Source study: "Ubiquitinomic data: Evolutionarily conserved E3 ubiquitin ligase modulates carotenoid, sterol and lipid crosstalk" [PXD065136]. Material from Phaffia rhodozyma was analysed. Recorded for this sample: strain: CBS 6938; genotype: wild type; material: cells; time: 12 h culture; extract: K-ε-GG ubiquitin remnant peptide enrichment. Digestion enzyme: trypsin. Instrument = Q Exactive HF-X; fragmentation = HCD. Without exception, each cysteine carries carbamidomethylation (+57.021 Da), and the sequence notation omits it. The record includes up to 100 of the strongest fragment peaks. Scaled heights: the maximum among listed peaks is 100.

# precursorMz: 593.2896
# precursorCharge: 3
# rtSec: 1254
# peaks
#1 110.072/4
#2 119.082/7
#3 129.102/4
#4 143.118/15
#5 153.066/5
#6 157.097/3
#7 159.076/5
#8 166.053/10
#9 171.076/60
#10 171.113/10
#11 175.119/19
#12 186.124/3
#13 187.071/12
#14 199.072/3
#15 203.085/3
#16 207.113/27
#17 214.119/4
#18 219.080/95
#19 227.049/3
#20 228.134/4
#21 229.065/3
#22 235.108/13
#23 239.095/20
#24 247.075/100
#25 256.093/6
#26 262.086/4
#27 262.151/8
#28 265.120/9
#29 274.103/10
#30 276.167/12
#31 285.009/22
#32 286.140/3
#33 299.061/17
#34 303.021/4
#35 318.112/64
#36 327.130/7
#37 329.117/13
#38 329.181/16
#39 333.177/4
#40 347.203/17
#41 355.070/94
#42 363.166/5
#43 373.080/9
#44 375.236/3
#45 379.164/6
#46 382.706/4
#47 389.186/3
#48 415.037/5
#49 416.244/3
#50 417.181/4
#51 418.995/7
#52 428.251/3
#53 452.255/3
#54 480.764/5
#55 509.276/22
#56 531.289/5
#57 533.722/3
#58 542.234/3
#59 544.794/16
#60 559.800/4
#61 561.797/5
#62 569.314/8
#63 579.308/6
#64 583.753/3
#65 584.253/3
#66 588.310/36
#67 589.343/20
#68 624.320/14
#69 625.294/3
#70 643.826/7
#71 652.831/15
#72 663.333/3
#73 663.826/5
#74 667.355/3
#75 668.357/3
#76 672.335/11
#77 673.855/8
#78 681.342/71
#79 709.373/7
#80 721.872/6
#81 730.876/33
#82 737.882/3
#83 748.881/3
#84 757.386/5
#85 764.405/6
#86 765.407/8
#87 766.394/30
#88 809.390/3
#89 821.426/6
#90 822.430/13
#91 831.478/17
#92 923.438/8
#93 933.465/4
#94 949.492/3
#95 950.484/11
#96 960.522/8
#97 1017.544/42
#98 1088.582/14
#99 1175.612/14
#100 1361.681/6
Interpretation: no confident match